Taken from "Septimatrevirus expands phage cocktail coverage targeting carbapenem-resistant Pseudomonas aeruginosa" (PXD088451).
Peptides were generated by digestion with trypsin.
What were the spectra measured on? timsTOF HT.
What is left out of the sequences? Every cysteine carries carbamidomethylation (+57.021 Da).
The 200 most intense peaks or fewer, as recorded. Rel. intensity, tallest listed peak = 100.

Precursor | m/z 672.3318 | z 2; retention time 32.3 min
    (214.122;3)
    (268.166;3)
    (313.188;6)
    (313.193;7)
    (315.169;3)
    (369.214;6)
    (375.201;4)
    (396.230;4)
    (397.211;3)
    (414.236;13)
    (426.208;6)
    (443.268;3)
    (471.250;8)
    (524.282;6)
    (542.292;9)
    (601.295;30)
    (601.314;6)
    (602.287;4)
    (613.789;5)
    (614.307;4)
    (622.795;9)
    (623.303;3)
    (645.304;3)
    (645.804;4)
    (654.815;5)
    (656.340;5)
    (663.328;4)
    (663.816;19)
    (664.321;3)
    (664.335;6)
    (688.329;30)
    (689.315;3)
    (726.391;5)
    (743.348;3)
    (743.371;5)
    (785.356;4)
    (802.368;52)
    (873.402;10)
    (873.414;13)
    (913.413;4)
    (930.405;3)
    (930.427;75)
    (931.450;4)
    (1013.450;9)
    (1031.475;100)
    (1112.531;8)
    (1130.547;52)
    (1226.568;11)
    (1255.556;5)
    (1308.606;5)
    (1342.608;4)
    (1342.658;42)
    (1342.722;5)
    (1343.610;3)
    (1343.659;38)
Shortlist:
#1 VNVTGANSPEEAR - 0.99
Modifications: none
Calculated mass: 1342.6477 Da
Mass error: +1.0 ppm
Backbone bonds with an ion: 9 of 12
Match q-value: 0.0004
Cleavage: one end was not made by the enzyme
Order taken from the database: P9-E10, E11-R13
Labelled peaks:
m/z 214.122: b_2
m/z 313.188: b_3
m/z 315.169: int NVT
m/z 375.201: y_3
m/z 396.230: b_4-H2O
m/z 397.211: b_4-NH3
m/z 414.236: b_4
m/z 471.250: b_5
m/z 524.282: b_6-H2O
m/z 542.292: b_6
m/z 601.295: y_5
m/z 613.789: y_12-H2O++
m/z 622.795: y_12++
m/z 656.340: b_7
m/z 663.328: precursor-H2O++
m/z 663.816: precursor-NH3++
m/z 664.321: precursor-NH3++ 13C
m/z 688.329: y_6
m/z 743.371: b_8
m/z 785.356: y_7-NH3
m/z 802.368: y_7
m/z 873.402: y_8
m/z 913.413: y_9-NH3
m/z 930.427: y_9
m/z 1013.450: y_10-H2O
m/z 1031.475: y_10
m/z 1112.531: y_11-H2O
m/z 1130.547: y_11
m/z 1226.568: y_12-H2O
m/z 1343.659: precursor